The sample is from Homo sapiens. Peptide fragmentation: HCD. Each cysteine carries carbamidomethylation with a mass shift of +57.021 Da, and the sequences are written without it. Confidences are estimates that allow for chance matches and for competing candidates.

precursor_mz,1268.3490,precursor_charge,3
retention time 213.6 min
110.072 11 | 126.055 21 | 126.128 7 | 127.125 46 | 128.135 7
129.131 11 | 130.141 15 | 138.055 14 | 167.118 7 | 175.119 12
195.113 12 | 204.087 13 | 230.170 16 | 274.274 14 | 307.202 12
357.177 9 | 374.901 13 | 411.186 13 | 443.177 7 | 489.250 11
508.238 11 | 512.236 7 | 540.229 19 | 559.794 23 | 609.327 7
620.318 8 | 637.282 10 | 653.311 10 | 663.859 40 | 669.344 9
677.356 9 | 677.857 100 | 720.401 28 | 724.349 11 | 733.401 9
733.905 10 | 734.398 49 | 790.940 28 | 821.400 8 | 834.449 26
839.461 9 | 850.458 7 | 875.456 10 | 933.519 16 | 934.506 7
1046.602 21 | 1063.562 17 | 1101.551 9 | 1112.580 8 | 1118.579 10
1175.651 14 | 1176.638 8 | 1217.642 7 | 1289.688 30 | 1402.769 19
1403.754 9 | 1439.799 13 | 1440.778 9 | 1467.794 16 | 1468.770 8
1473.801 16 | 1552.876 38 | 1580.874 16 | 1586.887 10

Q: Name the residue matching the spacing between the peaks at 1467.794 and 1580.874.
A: The interval measures 113.080 and matches leucine or isoleucine (L/I), residue mass 113.084.

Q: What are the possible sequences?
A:
* TKSGNTFRPEVHLLPPPSEELALNELVTLTCLAR [0.99]

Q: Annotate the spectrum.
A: imm(H) = 110.072, int(PP-CO) = 167.118, y1 = 175.119, int(PP) = 195.113, b4-NH3 = 357.177, int(PPSE) = 411.186, int(PSEE) = 443.177, int(PPPSE) = 508.238, int(PPSEE) = 540.229, b10(2+) = 559.794, b11(2+) = 609.327, y5 = 620.318, int(PPPSEE) = 637.282, int(PPSEEL) = 653.311, b12-NH3(2+) = 669.344, b12(2+) = 677.857, y6 = 733.401, b13(2+) = 734.398, b14(2+) = 790.940, y7 = 834.449, b15(2+) = 839.461, y8 = 933.519, y9 = 1046.602, y19(2+) = 1063.562, b10-NH3 = 1101.551, b10 = 1118.579, y10 = 1175.651, b11 = 1217.642, y11 = 1289.688, y12 = 1402.769, b13 = 1467.794, y13 = 1473.801, b14 = 1580.874, y14 = 1586.887

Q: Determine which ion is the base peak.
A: m/z 677.857 is labelled b12(2+), which refers to the first 12 residues (TKSGNTFRPEVH), charge 2+.

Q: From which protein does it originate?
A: Immunoglobulin alpha-2 heavy chain (P0DOX2), residues 322 to 355 (other genes whose proteins hold it: 1).

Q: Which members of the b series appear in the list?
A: b10, b11, b12, b13, b14 and b15.